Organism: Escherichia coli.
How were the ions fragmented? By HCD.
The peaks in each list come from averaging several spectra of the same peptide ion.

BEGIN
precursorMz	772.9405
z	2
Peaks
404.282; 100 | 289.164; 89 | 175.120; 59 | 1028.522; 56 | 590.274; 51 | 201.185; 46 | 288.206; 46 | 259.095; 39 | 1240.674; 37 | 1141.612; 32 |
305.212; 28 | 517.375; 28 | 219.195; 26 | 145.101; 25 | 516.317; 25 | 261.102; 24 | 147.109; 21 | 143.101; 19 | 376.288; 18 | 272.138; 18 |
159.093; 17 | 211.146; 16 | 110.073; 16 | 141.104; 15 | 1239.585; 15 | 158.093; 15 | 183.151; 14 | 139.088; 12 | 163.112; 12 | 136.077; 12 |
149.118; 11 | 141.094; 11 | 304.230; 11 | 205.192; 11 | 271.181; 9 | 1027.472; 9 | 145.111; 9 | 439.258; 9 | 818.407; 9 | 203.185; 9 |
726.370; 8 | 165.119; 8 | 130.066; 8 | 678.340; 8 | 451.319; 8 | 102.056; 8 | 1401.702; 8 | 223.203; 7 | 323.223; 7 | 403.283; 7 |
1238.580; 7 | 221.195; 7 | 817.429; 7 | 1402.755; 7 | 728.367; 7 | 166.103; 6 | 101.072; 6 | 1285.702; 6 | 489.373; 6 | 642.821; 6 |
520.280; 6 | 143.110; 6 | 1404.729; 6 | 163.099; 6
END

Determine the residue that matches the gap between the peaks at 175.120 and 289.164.
A difference of 114.044 is observed; it matches asparagine (N), residue mass 114.043.

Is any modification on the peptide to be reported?
Yes. To be listed: an iTRAQ 8-plex tag on the N-terminus.

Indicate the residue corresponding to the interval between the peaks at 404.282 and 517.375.
The spacing of 113.093 matches leucine or isoleucine (L/I), whose residue mass is 113.084.

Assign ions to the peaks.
{"175.120": "y1 +R", "289.164": "y2 +N", "590.274": "y4 +WD", "1028.522": "y8", "1141.612": "y9 +L", "404.282": "b1 +[+304.2054]-V", "517.375": "b2 +L", "158.093": "y1-NH3", "272.138": "y2-NH3", "376.288": "a1", "489.373": "a2", "183.151": "internal LP-CO", "211.146": "internal LP", "439.258": "internal PIID", "159.093": "W immonium", "305.212": "cleaved tag"}

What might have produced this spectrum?
[+304.2054]-VLPIIDWDNR
Confidence: 99%

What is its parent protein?
Phosphoadenosine 5'-phosphosulfate reductase (cysH, P17854), residues 179 to 188.

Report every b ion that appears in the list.
b1 and b2.